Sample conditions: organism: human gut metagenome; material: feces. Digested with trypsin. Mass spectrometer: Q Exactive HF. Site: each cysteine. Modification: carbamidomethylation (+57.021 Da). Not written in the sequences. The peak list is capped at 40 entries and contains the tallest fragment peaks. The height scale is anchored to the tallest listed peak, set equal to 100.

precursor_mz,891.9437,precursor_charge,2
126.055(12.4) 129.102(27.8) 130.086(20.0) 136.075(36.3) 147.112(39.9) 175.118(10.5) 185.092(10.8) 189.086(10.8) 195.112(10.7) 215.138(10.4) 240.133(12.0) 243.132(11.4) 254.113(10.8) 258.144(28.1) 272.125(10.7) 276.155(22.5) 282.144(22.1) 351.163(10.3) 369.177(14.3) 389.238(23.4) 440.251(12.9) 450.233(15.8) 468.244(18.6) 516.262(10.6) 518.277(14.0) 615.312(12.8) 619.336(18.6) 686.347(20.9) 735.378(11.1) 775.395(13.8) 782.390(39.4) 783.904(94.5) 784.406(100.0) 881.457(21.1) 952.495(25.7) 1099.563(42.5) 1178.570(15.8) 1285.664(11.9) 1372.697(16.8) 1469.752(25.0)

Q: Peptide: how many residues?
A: The peptide is 16 residues long.

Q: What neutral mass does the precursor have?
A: The neutral mass is 1781.873 Da, from (m/z − 1.00728) × 2.

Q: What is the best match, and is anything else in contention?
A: DTPPSSVFAVYTELEK
Match confidence: secure, 99%
Other possibilities: none

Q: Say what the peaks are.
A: y(1)-H2O = 129.10, y(1)-NH3 = 130.09, imm. Y = 136.08, y(1) = 147.11, internal-PS = 185.09, a(2) = 189.09, internal-PP = 195.11, internal-EL-CO = 215.14, internal-EL = 243.13, internal-PSS-H2O = 254.11, y(2)-H2O = 258.14, internal-PSS = 272.13, y(2) = 276.16, internal-PPS = 282.14, internal-PPSS = 369.18, y(3) = 389.24, y(8)-NH3^2 = 468.24, y(4) = 518.28, internal-PPSSVF = 615.31, y(13)^2 = 735.38, y(14)-NH3^2 = 775.40, y(6) = 782.39, y(14)^2 = 783.90, y(14)^2 13C = 784.41, y(7) = 881.46, y(8) = 952.50, y(9) = 1099.56, y(11) = 1285.66, y(12) = 1372.70, y(13) = 1469.75

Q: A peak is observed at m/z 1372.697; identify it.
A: m/z 1372.697 is y(12): the last 12 residues (SSVFAVYTELEK), charge 1+.